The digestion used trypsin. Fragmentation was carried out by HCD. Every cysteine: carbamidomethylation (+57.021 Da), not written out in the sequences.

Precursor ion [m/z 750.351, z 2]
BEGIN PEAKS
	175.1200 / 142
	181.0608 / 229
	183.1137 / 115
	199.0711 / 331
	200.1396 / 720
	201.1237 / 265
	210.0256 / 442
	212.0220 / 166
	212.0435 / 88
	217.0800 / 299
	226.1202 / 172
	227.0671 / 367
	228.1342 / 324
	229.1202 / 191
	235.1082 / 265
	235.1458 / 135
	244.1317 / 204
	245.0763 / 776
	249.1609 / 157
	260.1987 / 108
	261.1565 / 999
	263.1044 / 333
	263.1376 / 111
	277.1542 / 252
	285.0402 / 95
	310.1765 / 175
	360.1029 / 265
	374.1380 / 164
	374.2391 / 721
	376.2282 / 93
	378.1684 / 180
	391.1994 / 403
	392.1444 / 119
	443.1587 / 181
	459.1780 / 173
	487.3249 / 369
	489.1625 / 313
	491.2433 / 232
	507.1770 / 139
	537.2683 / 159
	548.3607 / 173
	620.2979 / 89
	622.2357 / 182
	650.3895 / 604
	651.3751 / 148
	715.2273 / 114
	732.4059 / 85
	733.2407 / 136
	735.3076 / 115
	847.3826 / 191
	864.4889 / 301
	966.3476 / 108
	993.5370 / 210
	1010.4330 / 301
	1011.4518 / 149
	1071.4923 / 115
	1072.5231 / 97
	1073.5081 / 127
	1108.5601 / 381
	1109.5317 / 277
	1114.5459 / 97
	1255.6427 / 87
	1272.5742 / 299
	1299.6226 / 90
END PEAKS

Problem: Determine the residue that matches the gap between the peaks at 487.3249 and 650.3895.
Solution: They sit 163.0646 apart, and that matches tyrosine (Y) (residue mass 163.0633).

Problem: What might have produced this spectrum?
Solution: EDFDEDVYIINK
Certainty: 99%

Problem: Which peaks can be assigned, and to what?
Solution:
261.1565  y2
374.2391  y3
487.3249  y4
650.3895  y5
864.4889  y7
993.5370  y8
1108.5601  y9
1255.6427  y10
245.0763  b2
392.1444  b3
507.1770  b4
244.1317  y2-NH3
227.0671  b2-H2O
374.1380  b3-H2O
489.1625  b4-H2O
733.2407  b6-H2O
217.0800  a2
200.1396  int IN-CO
228.1342  int IN
235.1082  int DF-CO
235.1458  int VY-CO
249.1609  int YI-CO
263.1044  int DF
263.1376  int VY
277.1542  int YI
360.1029  int DED
378.1684  int DVY

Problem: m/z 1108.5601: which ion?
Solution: The peak at m/z 1108.5601 comes from y9, that is, the last 9 residues (DEDVYIINK), charge 1+.

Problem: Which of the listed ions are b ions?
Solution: b2, b3 and b4.